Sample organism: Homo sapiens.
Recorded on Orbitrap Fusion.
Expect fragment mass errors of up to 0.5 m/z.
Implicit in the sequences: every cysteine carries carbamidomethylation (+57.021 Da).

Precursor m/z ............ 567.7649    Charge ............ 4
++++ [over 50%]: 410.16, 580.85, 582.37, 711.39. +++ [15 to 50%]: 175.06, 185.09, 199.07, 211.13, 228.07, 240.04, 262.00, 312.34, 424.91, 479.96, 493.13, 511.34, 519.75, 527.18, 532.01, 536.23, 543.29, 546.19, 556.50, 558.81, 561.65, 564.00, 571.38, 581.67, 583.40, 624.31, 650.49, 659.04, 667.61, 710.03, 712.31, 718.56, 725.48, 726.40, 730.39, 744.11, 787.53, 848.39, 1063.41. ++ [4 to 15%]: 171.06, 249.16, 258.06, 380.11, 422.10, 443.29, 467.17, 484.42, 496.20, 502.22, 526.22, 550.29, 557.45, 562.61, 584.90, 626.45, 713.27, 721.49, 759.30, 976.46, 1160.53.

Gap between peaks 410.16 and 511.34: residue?
The gap amounts to 101.18; the matching residue is threonine (T) at residue mass 101.05.

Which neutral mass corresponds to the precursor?
2267.030 Da, from (m/z − 1.00728) × 4.

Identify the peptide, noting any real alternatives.
VQQSSESSTSSPSQHEATPGAR(+10.01)
How sure: 99%
Other candidates: nothing close

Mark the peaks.
y1	185.09
b2	228.07
y4	410.16
y8^2	424.91
b4	443.29
y5	511.34
y11^2	580.85
y6	582.37
y6 M+1	583.40
y12^2	624.31
y13^2	667.61
y7	711.39
y14^2	718.56
y8	848.39
y9	976.46
y10	1063.41
y11	1160.53

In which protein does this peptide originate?
Zinc finger CCCH domain-containing protein 11A (ZC3H11A, O75152), residues 485 to 506 (other genes whose proteins hold it: 2).

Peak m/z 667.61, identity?
At m/z 667.61 the ion is y13^2, which denotes the last 13 residues (SSPSQHEATPGAR), charge 2+.